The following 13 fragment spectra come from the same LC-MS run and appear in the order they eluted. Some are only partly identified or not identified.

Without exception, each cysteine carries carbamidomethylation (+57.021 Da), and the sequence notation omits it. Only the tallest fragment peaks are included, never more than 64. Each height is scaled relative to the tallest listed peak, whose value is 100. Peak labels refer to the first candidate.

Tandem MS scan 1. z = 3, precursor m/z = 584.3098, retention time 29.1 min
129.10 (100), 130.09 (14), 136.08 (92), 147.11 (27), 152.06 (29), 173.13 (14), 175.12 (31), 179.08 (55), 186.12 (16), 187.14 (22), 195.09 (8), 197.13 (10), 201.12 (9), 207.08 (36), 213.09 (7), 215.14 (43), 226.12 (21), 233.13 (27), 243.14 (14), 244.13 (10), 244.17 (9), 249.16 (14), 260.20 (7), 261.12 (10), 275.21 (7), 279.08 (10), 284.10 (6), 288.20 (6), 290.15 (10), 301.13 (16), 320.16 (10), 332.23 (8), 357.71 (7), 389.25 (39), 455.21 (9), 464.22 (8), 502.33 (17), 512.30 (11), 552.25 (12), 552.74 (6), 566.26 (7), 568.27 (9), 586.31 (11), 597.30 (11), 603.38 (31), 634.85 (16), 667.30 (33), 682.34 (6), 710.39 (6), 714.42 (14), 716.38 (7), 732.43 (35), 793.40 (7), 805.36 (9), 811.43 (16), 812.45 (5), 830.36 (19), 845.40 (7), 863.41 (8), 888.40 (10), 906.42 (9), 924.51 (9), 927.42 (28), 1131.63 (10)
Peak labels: 147.11 = y1; 275.21 = y2; 332.23 = y3; 389.25 = y4; 502.33 = y5; 603.38 = y6; 732.43 = y7; 1131.63 = y11; 634.85 = y12²⁺; 716.38 = y13²⁺; 207.08 = b1; 320.16 = b2; 805.36 = b6; 906.42 = b7; 129.10 = y1-H2O; 130.09 = y1-NH3; 714.42 = y7-H2O; 357.71 = y7-H2O²⁺; 888.40 = b7-H2O; 566.26 = b9-NH3²⁺; 179.08 = a1; 186.12 = internal GK; 187.14 = internal TL-CO; 195.09 = internal HG; 197.13 = internal TL-H2O; 215.14 = internal TL; 243.14 = internal GGK; 301.13 = internal YH; 136.08 = immonium Y
Candidates, best first:
- [Carbamyl]-YLYHGQTLETLGGKK [high]
Taxon: Homo sapiens | Precursor neutral mass: 1749.908 Da

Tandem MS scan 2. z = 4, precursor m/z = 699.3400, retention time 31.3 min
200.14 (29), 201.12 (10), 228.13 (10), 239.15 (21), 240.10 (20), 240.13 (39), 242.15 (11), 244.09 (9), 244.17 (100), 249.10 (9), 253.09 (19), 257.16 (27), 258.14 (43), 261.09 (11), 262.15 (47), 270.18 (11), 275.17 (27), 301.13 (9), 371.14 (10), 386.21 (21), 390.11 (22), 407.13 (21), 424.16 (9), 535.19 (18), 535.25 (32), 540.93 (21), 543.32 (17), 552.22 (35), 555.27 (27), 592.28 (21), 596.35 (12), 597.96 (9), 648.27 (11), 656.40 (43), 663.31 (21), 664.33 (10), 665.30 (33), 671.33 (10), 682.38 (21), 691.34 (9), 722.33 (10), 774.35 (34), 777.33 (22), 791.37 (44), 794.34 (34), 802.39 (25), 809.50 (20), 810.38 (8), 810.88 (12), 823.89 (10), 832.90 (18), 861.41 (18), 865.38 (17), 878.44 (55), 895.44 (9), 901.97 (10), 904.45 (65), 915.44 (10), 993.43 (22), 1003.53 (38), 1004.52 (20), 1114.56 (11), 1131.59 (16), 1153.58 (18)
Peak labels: 275.17 = y2; 535.25 = y4; 663.31 = y5; 791.37 = y6; 904.45 = y7; 1003.53 = y8; 1131.59 = y9; 424.16 = b3; 552.22 = b4; 665.30 = b5; 794.34 = b6; 865.38 = b7; 993.43 = b8; 555.27 = b13³⁺; 597.96 = b14³⁺; 257.16 = y2-H2O; 258.14 = y2-NH3; 386.21 = y3-H2O; 774.35 = y6-NH3; 1114.56 = y9-NH3; 407.13 = b3-NH3; 535.19 = b4-NH3; 648.27 = b5-NH3; 777.33 = b6-NH3; 823.89 = b13-NH3²⁺; 200.14 = internal QV-CO; 228.13 = internal QV; 242.15 = internal QL; 244.09 = internal DQ; 253.09 = internal HD; 261.09 = internal ME; 301.13 = internal YH
Candidates, best first:
- [Carbamyl]-QHDQLEAQKLEYHQVIQQMEQK [fairly high]
Taxon: Homo sapiens | Precursor neutral mass: 2793.331 Da

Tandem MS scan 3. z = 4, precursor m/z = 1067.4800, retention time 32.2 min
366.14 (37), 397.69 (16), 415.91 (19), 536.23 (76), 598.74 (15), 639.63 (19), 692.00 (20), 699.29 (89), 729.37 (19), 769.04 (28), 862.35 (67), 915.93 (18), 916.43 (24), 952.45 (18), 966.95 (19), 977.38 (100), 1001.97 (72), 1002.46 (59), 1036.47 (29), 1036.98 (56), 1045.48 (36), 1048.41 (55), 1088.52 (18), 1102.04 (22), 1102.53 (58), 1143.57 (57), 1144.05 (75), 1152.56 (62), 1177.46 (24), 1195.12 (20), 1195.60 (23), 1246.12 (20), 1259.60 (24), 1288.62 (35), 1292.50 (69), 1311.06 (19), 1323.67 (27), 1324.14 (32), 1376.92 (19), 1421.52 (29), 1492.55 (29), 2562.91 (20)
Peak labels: 536.23 = y4; 699.29 = y5; 862.35 = y6; 977.38 = y7; 1048.41 = y8; 1177.46 = y9; 1292.50 = y10; 1421.52 = y11; 1492.55 = y12; 915.93 = b18²⁺; 1001.97 = b20²⁺; 1045.48 = b21²⁺; 1102.04 = b22²⁺; 1152.56 = b23²⁺; 1259.60 = b25²⁺; 1323.67 = b27²⁺; 1036.47 = b21-H2O²⁺; 1036.98 = b21-NH3²⁺; 1143.57 = b23-H2O²⁺; 1144.05 = b23-NH3²⁺; 916.43 = b18²⁺ M+1
Candidates, best first:
- NNRPSGIPDRFSGSSSGNTASLTITGAQAEDEADYYCNSR isolated at M+1 [medium]
- NN[Deamidated]RPSGIPDRFSGSSSGNTASLTITGAQAEDEADYYCNSR [very low]
Precursor neutral mass: 4265.891 Da (M+1 peak)

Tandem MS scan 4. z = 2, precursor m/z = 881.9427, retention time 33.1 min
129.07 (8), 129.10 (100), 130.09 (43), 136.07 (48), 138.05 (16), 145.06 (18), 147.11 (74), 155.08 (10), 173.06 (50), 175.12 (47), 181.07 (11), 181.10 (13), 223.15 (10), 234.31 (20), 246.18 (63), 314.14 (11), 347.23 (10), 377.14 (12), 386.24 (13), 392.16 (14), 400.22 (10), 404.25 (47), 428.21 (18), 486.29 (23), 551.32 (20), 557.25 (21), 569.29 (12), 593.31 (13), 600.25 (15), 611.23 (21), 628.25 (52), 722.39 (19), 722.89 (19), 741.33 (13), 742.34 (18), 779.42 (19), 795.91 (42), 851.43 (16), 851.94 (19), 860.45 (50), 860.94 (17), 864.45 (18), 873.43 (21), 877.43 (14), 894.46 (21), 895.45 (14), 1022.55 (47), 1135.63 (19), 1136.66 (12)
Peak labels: 147.11 = y1; 246.18 = y2; 347.23 = y3; 404.25 = y4; 551.32 = y5; 779.42 = y7; 894.46 = y8; 1022.55 = y9; 1135.63 = y10; 795.91 = y15²⁺; 173.06 = b1; 377.14 = b3; 628.25 = b6; 741.33 = b7; 557.25 = b10²⁺; 129.10 = y1-H2O; 130.09 = y1-NH3; 386.24 = y4-H2O; 877.43 = y8-NH3; 145.06 = a1; 600.25 = a6; 873.43 = precursor-NH3²⁺
Candidates, best first:
- [Carbamyl]-EFGGGHIKDEVFGTVK [high]
Taxon: Homo sapiens | Precursor neutral mass: 1761.871 Da

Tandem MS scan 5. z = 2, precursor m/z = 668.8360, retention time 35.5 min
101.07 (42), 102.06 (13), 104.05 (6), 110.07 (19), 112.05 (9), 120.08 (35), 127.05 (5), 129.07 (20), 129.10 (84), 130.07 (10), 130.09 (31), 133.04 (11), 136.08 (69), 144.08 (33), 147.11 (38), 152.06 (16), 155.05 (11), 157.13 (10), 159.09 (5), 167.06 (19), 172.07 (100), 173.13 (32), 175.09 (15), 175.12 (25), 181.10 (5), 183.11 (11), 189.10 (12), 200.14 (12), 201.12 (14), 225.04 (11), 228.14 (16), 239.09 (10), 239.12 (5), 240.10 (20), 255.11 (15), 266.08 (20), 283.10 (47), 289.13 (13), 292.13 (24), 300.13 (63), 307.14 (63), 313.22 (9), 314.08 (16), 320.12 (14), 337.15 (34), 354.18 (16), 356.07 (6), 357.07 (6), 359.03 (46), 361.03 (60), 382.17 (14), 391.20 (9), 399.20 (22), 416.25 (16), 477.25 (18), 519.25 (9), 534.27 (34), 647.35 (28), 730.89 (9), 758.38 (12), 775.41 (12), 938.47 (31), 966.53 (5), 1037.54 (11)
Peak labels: 147.11 = y1; 307.14 = y2; 477.25 = y4; 534.27 = y5; 647.35 = y6; 775.41 = y7; 938.47 = y8; 1037.54 = y9; 172.07 = b1; 300.13 = b2; 399.20 = b3; 129.10 = y1-H2O; 130.09 = y1-NH3; 289.13 = y2-H2O; 758.38 = y7-NH3; 283.10 = b2-NH3; 382.17 = b3-NH3; 144.08 = a1; 200.14 = internal QV-CO; 228.14 = internal QV; 292.13 = internal YQ; 391.20 = internal QVY; 519.25 = internal QVYQ; 101.07 = immonium Q; 133.04 = immonium C(cam); 136.08 = immonium Y
Candidates, best first:
- [Carbamyl]-QQVYQLGGICK [high]
Taxon: Homo sapiens | Precursor neutral mass: 1335.657 Da

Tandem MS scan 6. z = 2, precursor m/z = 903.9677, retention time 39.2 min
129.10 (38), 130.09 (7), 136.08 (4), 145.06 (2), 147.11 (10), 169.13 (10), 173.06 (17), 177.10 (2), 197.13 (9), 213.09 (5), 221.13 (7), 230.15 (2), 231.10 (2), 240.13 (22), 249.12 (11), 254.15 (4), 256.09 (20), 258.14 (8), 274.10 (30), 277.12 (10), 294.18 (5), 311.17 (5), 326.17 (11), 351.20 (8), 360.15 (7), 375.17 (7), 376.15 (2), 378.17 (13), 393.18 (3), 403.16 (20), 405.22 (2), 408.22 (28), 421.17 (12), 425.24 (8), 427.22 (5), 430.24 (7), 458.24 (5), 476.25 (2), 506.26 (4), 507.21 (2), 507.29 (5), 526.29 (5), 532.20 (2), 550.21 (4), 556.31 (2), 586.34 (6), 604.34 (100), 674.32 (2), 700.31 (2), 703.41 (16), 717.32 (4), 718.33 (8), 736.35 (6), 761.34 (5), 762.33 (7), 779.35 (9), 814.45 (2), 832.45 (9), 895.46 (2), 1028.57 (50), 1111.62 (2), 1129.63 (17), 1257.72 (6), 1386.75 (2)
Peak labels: 147.11 = y1; 294.18 = y2; 351.20 = y3; 408.22 = y4; 507.29 = y5; 604.34 = y6; 703.41 = y7; 832.45 = y8; 1028.57 = y10; 1129.63 = y11; 1257.72 = y12; 173.06 = b1; 274.10 = b2; 421.17 = b3; 550.21 = b4; 779.35 = b6; 129.10 = y1-H2O; 130.09 = y1-NH3; 814.45 = y8-H2O; 1111.62 = y11-H2O; 556.31 = y11-H2O²⁺; 256.09 = b2-H2O; 403.16 = b3-H2O; 532.20 = b4-H2O; 761.34 = b6-H2O; 762.33 = b6-NH3; 145.06 = a1; 393.18 = a3; 895.46 = precursor-NH3²⁺; 169.13 = internal PV-CO; 197.13 = internal PV; 221.13 = internal TF-CO; 230.15 = internal KT; 240.13 = internal EK-H2O; 249.12 = internal TF; 254.15 = internal PVG; 258.14 = internal EK; 277.12 = internal FE; 311.17 = internal PVGG; 326.17 = internal PVE; 360.15 = internal TFE-H2O; 378.17 = internal TFE; 405.22 = internal FEK; 425.24 = internal PVEV; 427.22 = internal TPVE; 458.24 = internal PVGGF; 506.26 = internal TFEK
Candidates, best first:
- [Carbamyl]-ETFEKTPVEVPVGGFK [high]
Taxon: Homo sapiens | Precursor neutral mass: 1805.921 Da

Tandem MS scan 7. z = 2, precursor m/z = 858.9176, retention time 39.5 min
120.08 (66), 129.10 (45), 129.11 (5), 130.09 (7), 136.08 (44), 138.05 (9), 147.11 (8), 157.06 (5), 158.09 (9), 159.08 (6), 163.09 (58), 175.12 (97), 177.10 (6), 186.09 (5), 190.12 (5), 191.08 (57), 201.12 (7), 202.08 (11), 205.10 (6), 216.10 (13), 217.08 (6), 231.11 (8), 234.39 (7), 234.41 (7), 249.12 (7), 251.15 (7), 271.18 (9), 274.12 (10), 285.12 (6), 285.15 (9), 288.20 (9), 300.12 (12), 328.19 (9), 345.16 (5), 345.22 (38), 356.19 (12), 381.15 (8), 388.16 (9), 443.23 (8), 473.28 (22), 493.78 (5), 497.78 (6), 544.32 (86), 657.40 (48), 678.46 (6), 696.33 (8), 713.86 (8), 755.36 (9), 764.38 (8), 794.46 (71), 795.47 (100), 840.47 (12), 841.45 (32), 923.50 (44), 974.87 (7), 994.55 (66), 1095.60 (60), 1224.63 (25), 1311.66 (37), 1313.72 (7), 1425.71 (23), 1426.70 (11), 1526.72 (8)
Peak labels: 175.12 = y1; 288.20 = y2; 345.22 = y3; 473.28 = y4; 544.32 = y5; 657.40 = y6; 794.46 = y7; 923.50 = y8; 994.55 = y9; 497.78 = y9²⁺; 1095.60 = y10; 1224.63 = y11; 1311.66 = y12; 1425.71 = y13; 191.08 = b1; 158.09 = y1-NH3; 271.18 = y2-NH3; 328.19 = y3-NH3; 755.36 = y14-NH3²⁺; 274.12 = b2-H2O; 388.16 = b3-H2O; 163.09 = a1; 186.09 = internal QG; 202.08 = internal NS; 216.10 = internal TN; 217.08 = internal SE; 251.15 = internal HI; 120.08 = immonium F
Candidates, best first:
- [Carbamyl]-FTNSETAEHIAQGLR [high]
Taxon: Homo sapiens | Precursor neutral mass: 1715.821 Da

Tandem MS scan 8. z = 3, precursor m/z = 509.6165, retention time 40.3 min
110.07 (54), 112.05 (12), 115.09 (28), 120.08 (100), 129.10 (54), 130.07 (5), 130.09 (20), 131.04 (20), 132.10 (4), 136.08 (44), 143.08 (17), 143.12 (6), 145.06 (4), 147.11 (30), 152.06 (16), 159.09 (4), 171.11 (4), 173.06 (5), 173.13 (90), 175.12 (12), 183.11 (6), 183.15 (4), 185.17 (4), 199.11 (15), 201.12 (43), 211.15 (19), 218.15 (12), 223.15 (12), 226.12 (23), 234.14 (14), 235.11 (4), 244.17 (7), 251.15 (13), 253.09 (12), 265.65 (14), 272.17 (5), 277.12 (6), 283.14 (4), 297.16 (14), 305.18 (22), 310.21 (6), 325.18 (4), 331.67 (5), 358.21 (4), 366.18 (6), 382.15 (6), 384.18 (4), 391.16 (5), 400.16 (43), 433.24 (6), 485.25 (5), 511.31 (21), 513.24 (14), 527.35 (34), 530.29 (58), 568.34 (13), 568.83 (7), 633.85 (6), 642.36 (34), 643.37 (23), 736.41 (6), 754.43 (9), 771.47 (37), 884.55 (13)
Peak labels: 147.11 = y1; 234.14 = y2; 305.18 = y3; 433.24 = y4; 530.29 = y5; 265.65 = y5²⁺; 643.37 = y6; 771.47 = y7; 884.55 = y8; 511.31 = y9²⁺; 568.83 = y10²⁺; 642.36 = y11²⁺; 131.04 = b1; 129.10 = y1-H2O; 130.09 = y1-NH3; 633.85 = y11-NH3²⁺; 226.12 = b2-H2O; 183.15 = internal LP-CO; 211.15 = internal LP; 223.15 = internal HI-CO; 251.15 = internal HI; 253.09 = internal DH; 297.16 = internal PQA; 366.18 = internal DHI; 384.18 = internal PQAS; 400.16 = internal FDH; 513.24 = internal IFDH; 110.07 = immonium H; 120.08 = immonium F
Candidates, best first:
- [Carbamyl]-SIFDHIKLPQASK [high]
Taxon: Homo sapiens | Precursor neutral mass: 1525.828 Da

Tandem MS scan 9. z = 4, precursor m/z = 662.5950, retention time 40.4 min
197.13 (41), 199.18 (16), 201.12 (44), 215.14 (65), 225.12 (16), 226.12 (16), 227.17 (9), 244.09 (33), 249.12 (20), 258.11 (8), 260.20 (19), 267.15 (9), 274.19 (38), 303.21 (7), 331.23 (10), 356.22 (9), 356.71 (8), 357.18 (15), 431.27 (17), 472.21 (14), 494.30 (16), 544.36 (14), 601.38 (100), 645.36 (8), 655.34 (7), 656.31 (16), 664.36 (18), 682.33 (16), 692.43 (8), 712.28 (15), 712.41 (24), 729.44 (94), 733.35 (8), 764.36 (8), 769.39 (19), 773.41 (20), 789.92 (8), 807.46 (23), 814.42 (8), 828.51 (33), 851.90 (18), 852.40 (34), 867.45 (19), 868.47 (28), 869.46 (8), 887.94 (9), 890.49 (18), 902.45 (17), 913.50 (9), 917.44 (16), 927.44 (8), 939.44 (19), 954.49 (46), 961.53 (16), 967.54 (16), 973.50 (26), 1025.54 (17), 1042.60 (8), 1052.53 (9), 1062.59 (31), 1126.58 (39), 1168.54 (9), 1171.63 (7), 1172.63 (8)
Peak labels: 303.21 = y2; 431.27 = y3; 544.36 = y4; 601.38 = y5; 729.44 = y6; 828.51 = y7; 1042.60 = y9; 1171.63 = y10; 712.41 = y6-NH3; 356.71 = y6-NH3²⁺; 225.12 = b2-H2O; 712.28 = b6-H2O; 939.44 = b8-H2O; 1052.53 = b9-H2O; 1168.54 = b10-NH3; 851.90 = b14-H2O²⁺; 852.40 = b14-NH3²⁺; 215.14 = a2; 1172.63 = y10 M+1
Candidates, best first:
- ELDDQEKVLDKYEDVVQGLQKR [fairly high]
Taxon: Homo sapiens | Precursor neutral mass: 2646.351 Da

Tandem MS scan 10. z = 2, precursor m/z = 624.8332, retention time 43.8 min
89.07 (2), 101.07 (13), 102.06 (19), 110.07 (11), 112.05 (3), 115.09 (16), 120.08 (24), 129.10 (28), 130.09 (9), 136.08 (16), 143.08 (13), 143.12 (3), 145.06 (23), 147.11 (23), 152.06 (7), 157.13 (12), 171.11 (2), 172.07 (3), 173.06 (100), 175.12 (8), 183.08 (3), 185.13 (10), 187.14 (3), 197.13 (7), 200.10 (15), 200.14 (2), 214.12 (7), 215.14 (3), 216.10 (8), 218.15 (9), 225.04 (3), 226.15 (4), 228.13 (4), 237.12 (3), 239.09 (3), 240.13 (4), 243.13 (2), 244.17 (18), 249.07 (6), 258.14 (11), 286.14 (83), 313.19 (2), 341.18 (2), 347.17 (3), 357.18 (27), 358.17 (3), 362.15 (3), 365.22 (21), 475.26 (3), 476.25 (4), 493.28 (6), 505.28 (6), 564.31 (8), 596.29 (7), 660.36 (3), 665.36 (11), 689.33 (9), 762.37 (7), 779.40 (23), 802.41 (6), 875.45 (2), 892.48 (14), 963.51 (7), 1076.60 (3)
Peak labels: 147.11 = y1; 218.15 = y2; 365.22 = y3; 493.28 = y4; 564.31 = y5; 665.36 = y6; 779.40 = y7; 892.48 = y8; 1076.60 = y10; 173.06 = b1; 286.14 = b2; 357.18 = b3; 129.10 = y1-H2O; 130.09 = y1-NH3; 200.14 = y2-H2O; 475.26 = y4-H2O; 476.25 = y4-NH3; 762.37 = y7-NH3; 145.06 = a1; 258.14 = a2; 157.13 = internal LA-CO; 185.13 = internal LA; 200.10 = internal AQ; 216.10 = internal NT; 228.13 = internal LN; 347.17 = internal AQF; 101.07 = immonium Q; 102.06 = immonium E; 120.08 = immonium F
Candidates, best first:
- [Carbamyl]-ELALNTAQFAK [high]
Taxon: Homo sapiens | Precursor neutral mass: 1247.652 Da

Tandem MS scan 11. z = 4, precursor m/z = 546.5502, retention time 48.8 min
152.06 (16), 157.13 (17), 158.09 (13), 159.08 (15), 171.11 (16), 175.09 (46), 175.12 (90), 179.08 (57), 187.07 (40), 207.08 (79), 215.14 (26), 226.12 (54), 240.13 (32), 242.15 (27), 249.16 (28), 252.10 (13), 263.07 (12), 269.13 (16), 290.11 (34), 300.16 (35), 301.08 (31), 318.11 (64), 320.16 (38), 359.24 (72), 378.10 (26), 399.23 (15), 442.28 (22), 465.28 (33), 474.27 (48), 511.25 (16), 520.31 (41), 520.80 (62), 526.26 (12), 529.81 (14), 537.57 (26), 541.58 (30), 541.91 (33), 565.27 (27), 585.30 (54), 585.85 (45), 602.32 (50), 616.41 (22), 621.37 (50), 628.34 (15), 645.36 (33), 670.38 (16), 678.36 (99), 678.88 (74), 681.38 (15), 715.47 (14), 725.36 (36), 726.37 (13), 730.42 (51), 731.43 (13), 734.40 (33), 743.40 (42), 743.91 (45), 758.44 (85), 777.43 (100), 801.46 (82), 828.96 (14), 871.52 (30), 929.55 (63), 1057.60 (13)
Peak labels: 175.12 = y1; 359.24 = y3; 474.27 = y4; 602.32 = y5; 730.42 = y6; 801.46 = y7; 929.55 = y8; 465.28 = y8²⁺; 1057.60 = y9; 585.85 = y10²⁺; 621.37 = y11²⁺; 678.88 = y12²⁺; 743.40 = y13²⁺; 399.23 = b3; 585.30 = b5; 158.09 = y1-NH3; 520.31 = y9-H2O²⁺; 520.80 = y9-NH3²⁺; 734.40 = y13-H2O²⁺; 269.13 = b2-NH3; 511.25 = b4-NH3; 159.08 = internal EG-CO; 171.11 = internal GL; 187.07 = internal EG; 242.15 = internal LQ; 300.16 = internal LEG; 743.91 = y13²⁺ M+1
Candidates, best first:
- [Carbamyl]-NKLEGLEDALQKAKQDLAR [high]
Precursor neutral mass: 2182.172 Da

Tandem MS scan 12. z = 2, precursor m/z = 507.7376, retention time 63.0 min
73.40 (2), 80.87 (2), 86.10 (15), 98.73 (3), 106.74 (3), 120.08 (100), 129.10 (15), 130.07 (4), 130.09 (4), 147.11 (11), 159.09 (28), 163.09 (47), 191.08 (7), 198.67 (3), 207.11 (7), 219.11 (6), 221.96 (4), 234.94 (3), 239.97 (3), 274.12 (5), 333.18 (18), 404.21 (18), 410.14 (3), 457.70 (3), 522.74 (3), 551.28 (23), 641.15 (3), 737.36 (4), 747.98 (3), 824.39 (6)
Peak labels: 147.11 = y1; 333.18 = y3; 404.21 = y4; 551.28 = y5; 737.36 = y6; 824.39 = y7; 191.08 = b1; 129.10 = y1-H2O; 130.09 = y1-NH3; 163.09 = a1; 219.11 = internal FA; 274.12 = internal SW; 120.08 = immonium F; 159.09 = immonium W
Candidates, best first:
- [Carbamyl]-FSWFAGEK [high]
Taxon: Homo sapiens | Precursor neutral mass: 1013.461 Da

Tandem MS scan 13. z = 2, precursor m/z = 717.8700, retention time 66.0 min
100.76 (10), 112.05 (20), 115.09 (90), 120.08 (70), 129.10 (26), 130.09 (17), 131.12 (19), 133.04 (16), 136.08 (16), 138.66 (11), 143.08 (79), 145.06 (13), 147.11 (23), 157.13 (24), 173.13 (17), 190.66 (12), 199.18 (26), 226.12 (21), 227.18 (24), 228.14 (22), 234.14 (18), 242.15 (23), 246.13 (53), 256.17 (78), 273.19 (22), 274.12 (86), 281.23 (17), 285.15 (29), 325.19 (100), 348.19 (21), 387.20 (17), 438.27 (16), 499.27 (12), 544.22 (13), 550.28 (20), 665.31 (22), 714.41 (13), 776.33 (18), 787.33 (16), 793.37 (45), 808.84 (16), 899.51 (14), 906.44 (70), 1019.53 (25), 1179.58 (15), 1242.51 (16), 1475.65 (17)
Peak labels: 147.11 = y1; 234.14 = y2; 348.19 = y3; 550.28 = y5; 665.31 = y6; 793.37 = y7; 906.44 = y8; 1019.53 = y9; 1179.58 = y10; 143.08 = b1; 256.17 = b2; 129.10 = y1-H2O; 130.09 = y1-NH3; 776.33 = y7-NH3; 115.09 = a1; 387.20 = internal LCI; 133.04 = immonium C(cam)
Candidates, best first:
- [Carbamyl]-VLCIIQDTTNSK [high]
Taxon: Homo sapiens | Precursor neutral mass: 1433.725 Da

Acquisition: The sample under study is from Homo sapiens. Experimental condition: material: lung tissue; clinical group: lung squamous cell carcinoma tumor; method: label-free LC-MS/MS, Q Exactive, basic reversed-phase fractionation; fraction: bRPLC fraction 04. Digestion protease: trypsin. The technique used to fragment the peptides was HCD.